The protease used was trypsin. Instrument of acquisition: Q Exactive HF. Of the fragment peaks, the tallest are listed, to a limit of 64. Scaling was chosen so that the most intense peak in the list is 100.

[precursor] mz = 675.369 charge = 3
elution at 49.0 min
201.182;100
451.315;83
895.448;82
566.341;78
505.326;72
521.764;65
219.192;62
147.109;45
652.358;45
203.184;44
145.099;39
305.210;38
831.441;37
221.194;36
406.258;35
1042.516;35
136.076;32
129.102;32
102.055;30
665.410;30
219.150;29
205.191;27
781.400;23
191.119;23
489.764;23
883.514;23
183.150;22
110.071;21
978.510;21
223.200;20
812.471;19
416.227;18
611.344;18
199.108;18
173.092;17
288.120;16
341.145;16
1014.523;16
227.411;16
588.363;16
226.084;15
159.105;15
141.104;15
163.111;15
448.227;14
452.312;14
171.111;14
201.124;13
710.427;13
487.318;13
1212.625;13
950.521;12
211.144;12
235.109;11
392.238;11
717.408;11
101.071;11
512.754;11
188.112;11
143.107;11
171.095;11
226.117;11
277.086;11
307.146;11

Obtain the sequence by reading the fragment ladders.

From precursor m/z 675.369 and charge 3+, the neutral mass comes to 2023.085 Da.

y series from the C-terminal end, starting value H2O + H+ (19.018):
y1 451.315: +432.297 = K(+304.21)
y2 566.341: +115.026 = D
y3 665.410: +99.069 = V
y4 812.471: +147.061 = F
y5 883.514: +71.043 = A
Remaining mass between the last y ion and MH+: 1140.58 = an unresolved gap

b-ion series, N-terminus onward, starting at 1.007 (a proton):
b1 406.258: +405.251 = T with the terminal +304.21
b2 505.326: +99.068 = V
b3 652.358: +147.032 = M(+15.99)
b4 781.400: +129.042 = E
b5 895.448: +114.048 = N
b6 1042.516: +147.068 = F
b8 1212.625: +170.109 = a mass that would fit A + V, or G + L/I

The complement of y 883.514 lies 99.07 from b 1042.516: V

The matched peptide is [iTRAQ8plex]-TVM[Oxidation]ENFVAFVDK[iTRAQ8plex], calculated mass 2023.091 Da.

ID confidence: 0.99
Identified fragments:
102.055,immonium E
305.210,intact tag
406.258,b1
451.315,y1
487.318,b2-H2O
505.326,b2
566.341,y2
588.363,b3-CH4SO
652.358,b3
665.410,y3
717.408,b4-CH4SO
781.400,b4
812.471,y4
831.441,b5-CH4SO
883.514,y5
895.448,b5
978.510,b6-CH4SO
1014.523,a6
1042.516,b6
1212.625,b8